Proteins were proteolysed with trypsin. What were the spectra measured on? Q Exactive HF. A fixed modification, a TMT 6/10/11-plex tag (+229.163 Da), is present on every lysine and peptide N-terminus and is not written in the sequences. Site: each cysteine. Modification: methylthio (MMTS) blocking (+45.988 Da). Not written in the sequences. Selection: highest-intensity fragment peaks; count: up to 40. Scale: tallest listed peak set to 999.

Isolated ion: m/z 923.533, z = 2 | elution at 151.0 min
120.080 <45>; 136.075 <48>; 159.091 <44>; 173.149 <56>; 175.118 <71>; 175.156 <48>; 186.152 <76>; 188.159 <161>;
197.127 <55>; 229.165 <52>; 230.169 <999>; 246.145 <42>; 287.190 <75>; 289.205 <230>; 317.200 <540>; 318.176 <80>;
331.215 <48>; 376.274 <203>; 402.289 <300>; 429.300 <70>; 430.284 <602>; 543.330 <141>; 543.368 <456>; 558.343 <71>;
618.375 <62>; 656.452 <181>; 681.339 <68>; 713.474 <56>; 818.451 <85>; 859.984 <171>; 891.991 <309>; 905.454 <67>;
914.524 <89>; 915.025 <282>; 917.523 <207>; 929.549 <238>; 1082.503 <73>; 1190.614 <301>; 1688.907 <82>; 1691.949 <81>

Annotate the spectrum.
230.169 -> tag ion, 289.205 -> a1+, 317.200 -> b1+, 376.274 -> y1+, 402.289 -> a2+, 430.284 -> b2+, 543.368 -> b3+, 618.375 -> y3+, 656.452 -> b4+, 713.474 -> b5+, 818.451 -> y5+, 914.524 -> prec-H2O++, 915.025 -> prec-NH3++, 917.523 -> y6+, 929.549 -> b7+, 1190.614 -> y9+

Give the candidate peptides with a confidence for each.
SLLLGTDVAENQK (99%)

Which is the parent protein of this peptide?
Pyridine nucleotide-disulfide oxidoreductase domain-containing protein 2 (Pyroxd2, Q68FT3, Rattus norvegicus), residues 134 to 146; it is shared, with other genes numbering 1.

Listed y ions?
y1, y3, y5, y6 and y9.

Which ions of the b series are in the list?
b1, b2, b3, b4, b5 and b7.

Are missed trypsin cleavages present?
Missed sites: 0.